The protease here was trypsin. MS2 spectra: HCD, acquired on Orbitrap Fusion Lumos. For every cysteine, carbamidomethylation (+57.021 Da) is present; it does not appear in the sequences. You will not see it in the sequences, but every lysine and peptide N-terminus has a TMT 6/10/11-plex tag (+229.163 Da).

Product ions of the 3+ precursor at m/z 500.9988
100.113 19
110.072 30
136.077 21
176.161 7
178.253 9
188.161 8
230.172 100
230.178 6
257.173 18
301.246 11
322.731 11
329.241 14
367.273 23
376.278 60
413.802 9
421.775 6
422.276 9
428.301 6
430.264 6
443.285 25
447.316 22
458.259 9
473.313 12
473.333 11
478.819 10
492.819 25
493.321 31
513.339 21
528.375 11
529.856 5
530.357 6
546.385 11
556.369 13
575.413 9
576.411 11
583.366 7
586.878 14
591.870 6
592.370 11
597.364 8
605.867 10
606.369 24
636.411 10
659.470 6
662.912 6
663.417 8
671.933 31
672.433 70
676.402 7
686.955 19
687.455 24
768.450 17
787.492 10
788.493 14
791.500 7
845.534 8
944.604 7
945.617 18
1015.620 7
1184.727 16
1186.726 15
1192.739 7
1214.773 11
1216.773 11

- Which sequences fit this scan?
  VNLPDKK, secure

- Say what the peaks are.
  230.172 (whole tag), 301.246 (a1), 329.241 (b1), 367.273 (y2^2), 376.278 (y1), 443.285 (b2), 473.313 (y4^2), 528.375 (a3), 529.856 (y5^2), 530.357 (y5^2 M+1), 556.369 (b3), 586.878 (y6^2), 768.450 (b5), 945.617 (y4)

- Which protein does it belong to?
  Large ribosomal subunit protein uL24 (rplX, Q250M1), residues 106 to 112.

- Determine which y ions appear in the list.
  y1, y2, y4, y5 and y6.